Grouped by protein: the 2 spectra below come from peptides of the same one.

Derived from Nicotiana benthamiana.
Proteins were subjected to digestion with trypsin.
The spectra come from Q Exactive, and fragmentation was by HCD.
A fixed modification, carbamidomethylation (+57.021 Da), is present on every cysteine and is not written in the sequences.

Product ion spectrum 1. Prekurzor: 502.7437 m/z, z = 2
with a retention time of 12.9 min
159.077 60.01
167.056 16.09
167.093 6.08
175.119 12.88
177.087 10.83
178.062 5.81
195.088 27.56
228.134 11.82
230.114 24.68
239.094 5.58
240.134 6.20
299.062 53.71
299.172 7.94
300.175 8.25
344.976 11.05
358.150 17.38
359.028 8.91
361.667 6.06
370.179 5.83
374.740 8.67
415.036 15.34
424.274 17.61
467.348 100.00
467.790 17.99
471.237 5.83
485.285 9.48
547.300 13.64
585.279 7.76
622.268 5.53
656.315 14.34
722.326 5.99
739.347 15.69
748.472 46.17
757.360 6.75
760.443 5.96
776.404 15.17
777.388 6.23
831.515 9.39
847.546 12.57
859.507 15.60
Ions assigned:
y2 +GT: 177.087
b2 +GH: 195.088
b3 +Y: 358.150
b4 +L: 471.237
b5 +N: 585.279
b6 +A: 656.315
b7 +T: 757.360
y2-H2O: 159.077
y3-H2O: 230.114
b7-H2O: 739.347
b7-H2O++: 370.179
a2: 167.093
internal LNA: 299.172
Assignment: GHYLNATAGT (confidence 0.99)

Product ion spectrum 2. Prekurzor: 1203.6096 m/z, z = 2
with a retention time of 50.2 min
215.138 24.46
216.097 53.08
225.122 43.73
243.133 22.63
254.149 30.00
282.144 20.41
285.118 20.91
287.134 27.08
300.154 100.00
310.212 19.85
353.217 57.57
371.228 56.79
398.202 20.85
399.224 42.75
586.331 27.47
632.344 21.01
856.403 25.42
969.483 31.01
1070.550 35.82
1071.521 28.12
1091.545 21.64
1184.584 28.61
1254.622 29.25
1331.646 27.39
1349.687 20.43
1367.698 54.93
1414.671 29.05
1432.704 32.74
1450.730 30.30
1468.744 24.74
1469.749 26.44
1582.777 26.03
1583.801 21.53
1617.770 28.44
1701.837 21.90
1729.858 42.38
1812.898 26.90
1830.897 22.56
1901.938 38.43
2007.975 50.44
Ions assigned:
y19: 2007.975
b2 +EL: 243.133
b3 +G: 300.154
b4 +V: 399.224
b10: 1091.545
b11 +Y: 1254.622
b12 +L: 1367.698
b13 +T: 1468.744
b15 +GG: 1582.777
b16 +F: 1729.858
b17 +T: 1830.897
b18 +A: 1901.938
b2-H2O: 225.122
b3-H2O: 282.144
b12-H2O: 1349.687
b13-H2O: 1450.730
b17-H2O: 1812.898
a2: 215.138
a4: 371.228
internal NT: 216.097
internal GVP: 254.149
internal TAN: 287.134
internal VPI: 310.212
b13 M+1: 1469.749
Assignment: ELGVPIVMHDYLTGGFTANTSLA (confidence 0.99)

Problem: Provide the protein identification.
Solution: Ribulose bisphosphate carboxylase large chain (rbcL, Q3C1J4, Nicotiana sylvestris).

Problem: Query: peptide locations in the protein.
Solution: GHYLNATAGT (237-246), ELGVPIVMHDYLTGGFTANTSLA (259-281).

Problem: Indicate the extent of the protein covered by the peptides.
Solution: 7% of the sequence (33 out of 477 residues).